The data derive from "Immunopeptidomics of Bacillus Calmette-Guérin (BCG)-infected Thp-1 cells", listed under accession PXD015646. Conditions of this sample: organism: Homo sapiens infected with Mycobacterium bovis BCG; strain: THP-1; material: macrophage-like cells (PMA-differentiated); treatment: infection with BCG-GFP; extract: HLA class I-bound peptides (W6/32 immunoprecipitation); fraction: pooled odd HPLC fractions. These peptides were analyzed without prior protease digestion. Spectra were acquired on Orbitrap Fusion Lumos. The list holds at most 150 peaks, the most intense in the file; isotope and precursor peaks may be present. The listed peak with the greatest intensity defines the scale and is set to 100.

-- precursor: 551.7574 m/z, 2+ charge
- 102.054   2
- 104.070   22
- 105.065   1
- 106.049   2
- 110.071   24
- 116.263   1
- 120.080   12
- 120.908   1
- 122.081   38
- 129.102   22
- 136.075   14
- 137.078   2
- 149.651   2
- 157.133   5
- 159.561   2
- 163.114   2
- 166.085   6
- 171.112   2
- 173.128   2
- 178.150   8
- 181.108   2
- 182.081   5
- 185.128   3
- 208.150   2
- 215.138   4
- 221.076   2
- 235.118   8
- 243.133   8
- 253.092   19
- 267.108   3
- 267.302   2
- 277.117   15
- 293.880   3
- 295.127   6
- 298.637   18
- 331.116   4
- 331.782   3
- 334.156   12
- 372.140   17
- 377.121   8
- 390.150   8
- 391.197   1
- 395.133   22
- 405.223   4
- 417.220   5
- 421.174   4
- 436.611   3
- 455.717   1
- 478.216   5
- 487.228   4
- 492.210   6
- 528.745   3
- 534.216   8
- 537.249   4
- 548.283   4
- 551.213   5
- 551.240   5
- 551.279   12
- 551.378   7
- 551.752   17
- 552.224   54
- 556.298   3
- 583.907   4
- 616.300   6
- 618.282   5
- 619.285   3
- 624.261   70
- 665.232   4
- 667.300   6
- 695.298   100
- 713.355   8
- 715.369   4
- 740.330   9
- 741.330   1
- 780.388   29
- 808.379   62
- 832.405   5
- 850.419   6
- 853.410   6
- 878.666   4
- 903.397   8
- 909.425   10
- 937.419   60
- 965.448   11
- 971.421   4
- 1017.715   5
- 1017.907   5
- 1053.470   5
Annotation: 166.085 (y(1)), 295.127 (y(2)), 616.300 (y(5)), 713.355 (y(6)), 850.419 (y(7)), 965.448 (y(8)), 253.092 (b(2)), 390.150 (b(3)), 624.261 (b(5)), 695.298 (b(6)), 808.379 (b(7)), 937.419 (b(8)), 277.117 (y(2)-H2O), 832.405 (y(7)-H2O), 372.140 (b(3)-H2O), 667.300 (a(6)), 780.388 (a(7)), 909.425 (a(8)), 551.752 (p++), 157.133 (int AL-CO), 185.128 (int AL), 215.138 (int LE-CO), 235.118 (int HP), 243.133 (int LE), 548.283 (int PHALE), 102.054 (Imm-E), 110.071 (Imm-H), 120.080 (Imm-F)
Call: HDHPHALEF
Confidence in the match: secure, 99%
PTMs: none; Elemental formula: C50H67N15O14; Mass error: +1.0 ppm; Cleavages seen: 8 of 8; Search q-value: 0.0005; Stretches of unproven order: none